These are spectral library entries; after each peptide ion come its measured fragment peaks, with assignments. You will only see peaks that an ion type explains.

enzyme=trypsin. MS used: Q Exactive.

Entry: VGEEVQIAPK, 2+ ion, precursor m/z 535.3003
```
101.108  5 (Imm-K)
102.056  24 (Imm-E)
129.103  100 (a2)
130.086  6 (y1-NH3)
147.113  21 (y1)
157.098  26 (b2)
159.077  11 (internal GE-CO)
187.072  26 (internal GE)
226.156  13 (y2-H2O)
228.135  18 (internal VQ)
242.149  6 (internal QI)
244.166  61 (y2)
286.140  7 (b3)
315.203  39 (y3)
316.114  16 (internal GEE)
339.169  12 (internal EVQ-H2O)
341.218  5 (internal VQI)
357.178  12 (internal EVQ)
415.183  11 (b4)
428.289  12 (y4)
556.345  11 (y5)
655.412  14 (y6)
970.516  26 (y9)
```
Confidence: 99%

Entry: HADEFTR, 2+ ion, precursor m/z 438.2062
```
102.054  4 (Imm-E)
110.072  100 (Imm-H)
112.087  2 (Imm-R-NH3)
120.081  12 (Imm-F)
158.092  6 (y1-NH3)
175.119  20 (y1)
181.109  15 (a2)
187.072  3 (internal AD)
209.104  11 (b2)
245.077  3 (internal DE)
259.139  6 (y2-NH3)
276.168  2 (y2)
316.115  4 (internal ADE)
406.209  2 (y3-NH3)
423.234  4 (y3)
552.280  15 (y4)
667.308  14 (y5)
738.342  30 (y6)
```
Confidence: 99%

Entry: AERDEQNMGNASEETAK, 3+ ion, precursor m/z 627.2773
```
101.071  6 (Imm-Q)
102.056  14 (Imm-E)
104.053  45 (Imm-M)
129.103  16 (y1-H2O)
130.087  12 (y1-NH3)
147.113  17 (y1)
170.093  6 (b3-H2O^2)
172.072  8 (internal GN)
173.092  10 (a2)
201.088  7 (b2)
217.082  11 (internal SE)
218.150  18 (y2)
243.109  8 (internal QN)
319.198  28 (y3)
346.125  5 (internal SEE)
430.228  7 (y4-H2O)
448.243  13 (y4)
472.216  15 (b4)
573.265  9 (a5)
577.286  15 (y5)
601.260  36 (b5)
664.314  43 (y6)
701.321  8 (a6)
729.319  47 (b6)
735.353  24 (y7)
815.366  24 (a7)
826.335  25 (b7-NH3)
843.362  100 (b7)
849.399  14 (y8)
889.392  12 (y9-NH3)
906.418  41 (y9)
946.403  9 (a8)
974.397  8 (b8)
1031.420  8 (b9)
```
Confidence: 99%

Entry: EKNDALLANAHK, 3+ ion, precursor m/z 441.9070
```
110.069  100 (Imm-H)
129.103  65 (y1-H2O)
130.086  9 (y1-NH3)
147.113  19 (y1)
240.134  24 (b2-H2O)
258.144  7 (b2)
266.163  30 (y2-H2O)
284.172  49 (y2)
301.115  33 (internal NDA)
323.146  7 (internal NAH)
354.176  10 (b3-H2O)
355.207  7 (y3)
372.181  6 (b3)
394.183  10 (internal ANAH)
469.200  10 (b4-H2O)
469.258  10 (y4)
653.378  22 (y6)
```
Confidence: 99%

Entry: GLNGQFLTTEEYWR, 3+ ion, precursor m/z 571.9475
```
101.071  14 (Imm-Q)
102.056  25 (Imm-E)
120.081  100 (Imm-F)
136.076  28 (Imm-Y)
143.118  81 (a2)
171.113  24 (b2)
172.073  13 (internal NG)
175.120  35 (y1)
300.131  12 (internal NGQ)
344.173  12 (y2-NH3)
361.199  15 (y2)
524.268  33 (y3)
653.304  45 (y4)
782.355  33 (y5)
883.398  23 (y6)
984.444  32 (y7)
```
Confidence: 99%

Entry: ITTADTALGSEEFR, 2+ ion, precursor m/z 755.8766
```
145.098  16 (internal TA-CO)
158.093  11 (y1-NH3)
173.092  14 (internal TA)
175.120  29 (y1)
185.092  15 (internal TT-H2O)
187.144  30 (a2)
197.129  41 (b2-H2O)
203.102  8 (internal TT)
215.139  23 (b2)
270.109  16 (internal TAD-H2O)
288.119  20 (internal TAD)
298.177  31 (b3-H2O)
305.160  7 (y2-NH3)
322.188  27 (y2)
389.168  8 (internal TTAD)
451.229  14 (y3)
667.308  8 (y5)
724.324  100 (y6)
837.411  69 (y7)
908.448  53 (y8)
1009.497  67 (y9)
1124.519  58 (y10)
1195.561  23 (y11)
1296.612  27 (y12)
```
Confidence: 99%